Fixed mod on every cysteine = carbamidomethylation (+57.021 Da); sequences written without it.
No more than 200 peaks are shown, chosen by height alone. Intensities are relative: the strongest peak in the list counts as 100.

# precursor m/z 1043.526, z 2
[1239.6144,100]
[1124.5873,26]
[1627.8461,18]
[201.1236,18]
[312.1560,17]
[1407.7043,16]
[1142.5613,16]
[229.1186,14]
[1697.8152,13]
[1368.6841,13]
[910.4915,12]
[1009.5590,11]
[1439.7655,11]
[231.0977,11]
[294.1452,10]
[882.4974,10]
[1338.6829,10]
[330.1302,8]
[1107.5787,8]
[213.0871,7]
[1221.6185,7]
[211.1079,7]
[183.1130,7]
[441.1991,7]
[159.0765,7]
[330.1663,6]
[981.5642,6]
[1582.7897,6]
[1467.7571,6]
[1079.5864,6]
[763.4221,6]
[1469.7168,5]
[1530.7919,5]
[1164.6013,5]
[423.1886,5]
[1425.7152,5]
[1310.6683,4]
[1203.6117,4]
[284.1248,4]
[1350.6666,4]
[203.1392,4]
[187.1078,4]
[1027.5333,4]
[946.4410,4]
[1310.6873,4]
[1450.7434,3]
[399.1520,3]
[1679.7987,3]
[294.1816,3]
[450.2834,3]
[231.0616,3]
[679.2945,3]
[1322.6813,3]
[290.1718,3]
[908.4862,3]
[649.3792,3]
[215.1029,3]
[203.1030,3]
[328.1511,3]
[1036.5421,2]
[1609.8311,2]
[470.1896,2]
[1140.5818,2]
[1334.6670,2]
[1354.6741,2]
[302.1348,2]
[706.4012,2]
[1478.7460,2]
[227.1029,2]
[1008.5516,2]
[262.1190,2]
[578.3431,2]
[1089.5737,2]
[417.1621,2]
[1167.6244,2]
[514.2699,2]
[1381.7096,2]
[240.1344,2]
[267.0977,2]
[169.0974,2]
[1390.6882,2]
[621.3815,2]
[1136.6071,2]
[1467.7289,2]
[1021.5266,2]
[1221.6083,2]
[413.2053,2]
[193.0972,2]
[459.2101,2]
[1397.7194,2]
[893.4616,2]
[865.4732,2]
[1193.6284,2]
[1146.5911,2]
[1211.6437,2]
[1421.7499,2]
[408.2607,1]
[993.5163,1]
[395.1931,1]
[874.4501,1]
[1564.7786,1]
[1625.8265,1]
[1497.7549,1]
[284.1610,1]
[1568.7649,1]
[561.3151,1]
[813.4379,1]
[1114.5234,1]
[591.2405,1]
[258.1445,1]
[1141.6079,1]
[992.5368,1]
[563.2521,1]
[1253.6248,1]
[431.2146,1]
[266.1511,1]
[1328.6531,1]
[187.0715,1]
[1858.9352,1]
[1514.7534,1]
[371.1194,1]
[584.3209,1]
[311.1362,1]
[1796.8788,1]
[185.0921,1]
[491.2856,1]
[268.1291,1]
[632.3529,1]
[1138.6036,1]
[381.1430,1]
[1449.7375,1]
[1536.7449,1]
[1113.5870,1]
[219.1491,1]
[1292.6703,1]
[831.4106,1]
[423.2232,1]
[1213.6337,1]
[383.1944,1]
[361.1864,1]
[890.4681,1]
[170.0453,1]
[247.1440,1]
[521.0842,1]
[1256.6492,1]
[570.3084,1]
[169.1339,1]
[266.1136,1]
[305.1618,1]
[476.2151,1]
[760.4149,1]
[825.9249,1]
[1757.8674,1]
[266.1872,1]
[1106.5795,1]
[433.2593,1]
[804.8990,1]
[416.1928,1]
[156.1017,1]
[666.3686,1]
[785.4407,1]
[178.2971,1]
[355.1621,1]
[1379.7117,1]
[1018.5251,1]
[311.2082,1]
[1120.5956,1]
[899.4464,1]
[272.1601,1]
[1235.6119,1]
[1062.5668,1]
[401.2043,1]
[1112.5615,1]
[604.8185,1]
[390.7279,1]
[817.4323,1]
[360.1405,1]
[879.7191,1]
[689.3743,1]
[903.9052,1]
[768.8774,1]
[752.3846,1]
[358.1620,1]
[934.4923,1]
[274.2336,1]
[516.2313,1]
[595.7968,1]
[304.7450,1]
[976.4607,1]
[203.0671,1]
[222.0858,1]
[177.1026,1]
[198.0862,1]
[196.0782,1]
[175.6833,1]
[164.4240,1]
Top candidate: EVTEPPVRQAGGFVDDVSAL
Reliability: 99%
Modifications: none | Elemental formula: C91H144N24O32 | Monoisotopic mass: 2085.0378 Da | Share of listed intensity explained: 37% | Cleavages seen: 16 of 19 | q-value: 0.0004 | Protein: Electron transfer flavoprotein subunit beta (etfb-1, Q9TXI4) | Position in protein: 224-243 | Observed mass: 2085.037 Da | Order not shown by the fragments: E1-V2, P6-V7, A19-L20
Fragment assignments: 203.1392: y2+ | 290.1718: y3+ | 1334.6670: y13+ | 1530.7919: y15+ | 1627.8461: y16+ | 229.1186: b2+ | 330.1663: b3+ | 459.2101: b4+ | 752.3846: b7+ | 908.4862: b8+ | 1036.5421: b9+ | 1107.5787: b10+ | 1164.6013: b11+ | 1221.6185: b12+ | 1368.6841: b13+ | 1467.7571: b14+ | 1582.7897: b15+ | 1697.8152: b16+ | 1796.8788: b17+ | 272.1601: y3-H2O+ | 1609.8311: y16-H2O+ | 211.1079: b2-H2O+ | 312.1560: b3-H2O+ | 441.1991: b4-H2O+ | 890.4681: b8-H2O+ | 1018.5251: b9-H2O+ | 1089.5737: b10-H2O+ | 1146.5911: b11-H2O+ | 1203.6117: b12-H2O+ | 1449.7375: b14-H2O+ | 1450.7434: b14-NH3+ | 1564.7786: b15-H2O+ | 1679.7987: b16-H2O+ | 201.1236: a2+ | 431.2146: a4+ | 1008.5516: a9+ | 1079.5864: a10+ | 1136.6071: a11+ | 1193.6284: a12+ | 1439.7655: a14+ | 240.1344: internal-VSA-H2O | 258.1445: internal-VSA | 262.1190: internal-GGF | 284.1248: internal-DVS-H2O | 294.1816: internal-PPV | 302.1348: internal-DVS | 328.1511: internal-TEP | 330.1302: internal-VDD | 361.1864: internal-GGFV | 417.1621: internal-DDVS | 423.2232: internal-EPPV | 450.2834: internal-PPVR | 578.3431: internal-PPVRQ | 649.3792: internal-PPVRQA

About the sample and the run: Species of origin: Caenorhabditis elegans. Recorded for this sample: strain: syp-4::ha(ie29); gfp::cosa-1(meIs8); genotype: HA-tagged SYP-4, GFP-tagged COSA-1; material: meiotic nuclei from germline; time: young adult (48 hours after L1); medium: peptone-enriched nematode growth medium with E. coli OP50; treatment: bait: anti-HA antibody (SYP-4::HA); extract: anti-HA immunoprecipitation, in-gel digestion. Protein cleavage by chymotrypsin.